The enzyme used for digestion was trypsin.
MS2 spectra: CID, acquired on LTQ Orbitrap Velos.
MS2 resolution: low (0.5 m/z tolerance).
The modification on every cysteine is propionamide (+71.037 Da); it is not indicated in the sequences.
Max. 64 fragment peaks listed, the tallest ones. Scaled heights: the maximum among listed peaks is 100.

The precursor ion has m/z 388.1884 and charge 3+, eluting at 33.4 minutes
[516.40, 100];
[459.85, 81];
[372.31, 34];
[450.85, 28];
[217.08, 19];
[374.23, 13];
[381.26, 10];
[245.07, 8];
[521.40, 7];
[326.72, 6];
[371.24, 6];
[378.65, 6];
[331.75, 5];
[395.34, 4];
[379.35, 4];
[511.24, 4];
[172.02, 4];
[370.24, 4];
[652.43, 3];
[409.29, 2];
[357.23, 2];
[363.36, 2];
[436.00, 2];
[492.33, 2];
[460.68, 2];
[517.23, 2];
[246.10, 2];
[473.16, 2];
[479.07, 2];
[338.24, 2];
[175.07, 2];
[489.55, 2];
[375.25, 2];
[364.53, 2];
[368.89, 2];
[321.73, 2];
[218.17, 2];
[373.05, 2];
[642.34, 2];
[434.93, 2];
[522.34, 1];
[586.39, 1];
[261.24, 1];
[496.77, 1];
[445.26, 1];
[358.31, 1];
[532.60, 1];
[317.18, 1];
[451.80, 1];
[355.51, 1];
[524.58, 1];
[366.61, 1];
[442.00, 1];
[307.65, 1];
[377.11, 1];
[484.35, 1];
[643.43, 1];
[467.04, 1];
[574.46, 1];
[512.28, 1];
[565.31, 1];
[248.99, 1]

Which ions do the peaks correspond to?
y5 521.40, y6 +M 652.43, y6++ 326.72, y8++ +EH 459.85, y9++ +I 516.40, b2 +MI 245.07, b4 +EH 511.24, a2 217.08, y4 or b3 374.23, b4 isotope 512.28, y5 isotope 522.34

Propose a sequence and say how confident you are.
MIEHMFGAAR
ID confidence: firm
Other contenders: none in contention

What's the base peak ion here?
For m/z 516.40, the assignment is y9++: the last 9 residues (IEHMFGAAR), charge 2+.

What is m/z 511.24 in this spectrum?
The identity of the m/z 511.24 peak is b4: the first 4 residues (MIEH), charge 1+.

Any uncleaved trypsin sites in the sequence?
Zero.

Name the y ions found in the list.
y5, y6, y8 and y9.